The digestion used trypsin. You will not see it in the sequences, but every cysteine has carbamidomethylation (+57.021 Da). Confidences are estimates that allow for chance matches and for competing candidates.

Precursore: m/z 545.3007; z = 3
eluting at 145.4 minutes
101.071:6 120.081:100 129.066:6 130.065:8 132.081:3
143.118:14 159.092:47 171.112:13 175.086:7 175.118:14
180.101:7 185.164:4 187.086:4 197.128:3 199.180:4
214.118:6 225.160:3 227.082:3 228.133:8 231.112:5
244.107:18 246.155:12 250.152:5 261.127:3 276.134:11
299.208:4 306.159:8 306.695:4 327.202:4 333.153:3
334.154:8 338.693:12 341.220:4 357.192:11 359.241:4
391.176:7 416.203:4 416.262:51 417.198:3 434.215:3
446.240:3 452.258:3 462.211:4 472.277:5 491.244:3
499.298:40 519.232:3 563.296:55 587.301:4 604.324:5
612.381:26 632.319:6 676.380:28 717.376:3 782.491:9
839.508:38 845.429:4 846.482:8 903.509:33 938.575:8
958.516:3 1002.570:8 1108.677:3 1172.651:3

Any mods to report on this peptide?
Yes - oxidation on M12.

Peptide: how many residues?
Peptide length = 16 residues.

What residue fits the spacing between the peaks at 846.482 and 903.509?
gap=57.027; residue=glycine (G); residue mass=57.021

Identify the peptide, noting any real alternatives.
GAFWGLVGGLLM(+15.99)GLAR
Match confidence: almost certain

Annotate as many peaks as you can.
| m/z | ion |
|---|---|
| 101.071 | a2 |
| 120.081 | immonium F |
| 129.066 | b2 |
| 143.118 | int(GL-CO) |
| 159.092 | immonium W |
| 171.112 | int(GL) |
| 175.118 | y1 |
| 214.118 | int(VGG) |
| 228.133 | int(GGL) |
| 244.107 | int(WG) |
| 246.155 | y2 |
| 261.127 | int(LM(+15.99)) |
| 276.134 | b3 |
| 306.159 | int(FW-CO) |
| 306.695 | y6-CH4SO²⁺ |
| 327.202 | int(GLVG) |
| 334.154 | int(FW) |
| 338.693 | y6²⁺ |
| 341.220 | int(GGLL) |
| 357.192 | int(WGL) |
| 359.241 | y3 |
| 391.176 | int(FWG) |
| 416.262 | y4 |
| 434.215 | a4 |
| 452.258 | y9²⁺ |
| 462.211 | b4 |
| 499.298 | y5-CH4SO |
| 519.232 | b5 |
| 563.296 | y5 |
| 604.324 | a6 |
| 612.381 | y6-CH4SO |
| 632.319 | b6 |
| 676.380 | y6 |
| 782.491 | y8-CH4SO |
| 839.508 | y9-CH4SO |
| 845.429 | b9 |
| 846.482 | y8 |
| 903.509 | y9 |
| 938.575 | y10-CH4SO |
| 958.516 | b10 |
| 1002.570 | y10 |
| 1108.677 | y12-CH4SO |